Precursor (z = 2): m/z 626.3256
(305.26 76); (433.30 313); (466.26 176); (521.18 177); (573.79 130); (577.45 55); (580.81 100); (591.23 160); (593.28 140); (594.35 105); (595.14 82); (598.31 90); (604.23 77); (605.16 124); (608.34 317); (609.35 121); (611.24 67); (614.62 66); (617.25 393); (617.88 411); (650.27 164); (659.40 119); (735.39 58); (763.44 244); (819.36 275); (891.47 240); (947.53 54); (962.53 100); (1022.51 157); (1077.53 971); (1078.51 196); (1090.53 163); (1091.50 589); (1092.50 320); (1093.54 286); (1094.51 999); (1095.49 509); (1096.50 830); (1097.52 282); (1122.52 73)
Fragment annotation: 659.40 y6, 819.36 y7 +C(cam), 433.30 b1 +(tmtpro)-Q, 593.28 b2 +C(cam), 650.27 b3 +G, 763.44 b4 +L, 891.47 b5 +Q, 962.53 b6 +A, 1077.53 b7 +D, 735.39 a4, 617.25 prec-H2O++, 1078.51 b7 M+1
Putative peptide: (tmtpro)-QC(cam)GLQADR 0.99
Elemental formula: C44[13C]7H87N15[15N]2O17S
Error: +0.3 ppm
Explained intensity: 33%
Bond coverage: 7 of 7
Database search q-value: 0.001
Protein's organism: Homo sapiens
Order not shown by the fragments: none

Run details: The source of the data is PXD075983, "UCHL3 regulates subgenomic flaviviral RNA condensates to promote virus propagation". Material from Homo sapiens was analysed. Biotin-labelled proteins captured on streptavidin magnetic beads, eluted by boiling, digested, TMT labelled, peptides fractionated; LC-MS/MS on Q Exactive Orbitrap. Conditions of this sample: strain: HEK293; material: streptavidin pulldown of cell lysate; extract: biotinylated proteins (BASU proximity labelling, streptavidin enrichment); mixed conditions: ZIKV sfRNA-BoxB or control RNA motif, Zika virus or mock infection. The protein sample was treated with trypsin for digestion. Which instrument and fragmentation? Q Exactive HF and CID. Low-resolution MS/MS; allow 0.5 m/z on fragment masses.